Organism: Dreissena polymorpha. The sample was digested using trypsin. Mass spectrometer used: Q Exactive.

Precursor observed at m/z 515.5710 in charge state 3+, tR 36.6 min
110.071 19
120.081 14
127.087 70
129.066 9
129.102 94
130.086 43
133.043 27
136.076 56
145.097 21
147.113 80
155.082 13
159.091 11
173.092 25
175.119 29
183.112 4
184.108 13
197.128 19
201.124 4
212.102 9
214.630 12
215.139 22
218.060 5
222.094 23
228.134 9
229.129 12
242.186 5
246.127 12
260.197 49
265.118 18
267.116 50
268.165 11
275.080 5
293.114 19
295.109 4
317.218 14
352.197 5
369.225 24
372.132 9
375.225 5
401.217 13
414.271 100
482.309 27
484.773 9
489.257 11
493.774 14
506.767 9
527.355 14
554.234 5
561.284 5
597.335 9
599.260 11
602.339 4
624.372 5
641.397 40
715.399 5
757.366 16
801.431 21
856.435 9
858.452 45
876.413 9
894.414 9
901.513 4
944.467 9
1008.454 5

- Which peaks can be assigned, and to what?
  129.102: y1-H2O, 130.086: y1-NH3, 136.076: imm. Y, 147.113: y1, 242.186: y2-H2O, 260.197: y2, 267.116: a2, 295.109: b2, 375.225: y3, 561.284: y9 2+, 715.399: y6-CH4SO, 876.413: y7-H2O, 894.414: y7, 944.467: y8-CH4SO, 1008.454: y8

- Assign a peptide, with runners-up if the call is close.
  1. MYELNDEM(ox)KDIK [99%]

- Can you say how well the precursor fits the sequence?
  From the calculated m/z, 515.5706, an error of +0.9 ppm follows.

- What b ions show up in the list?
  b2.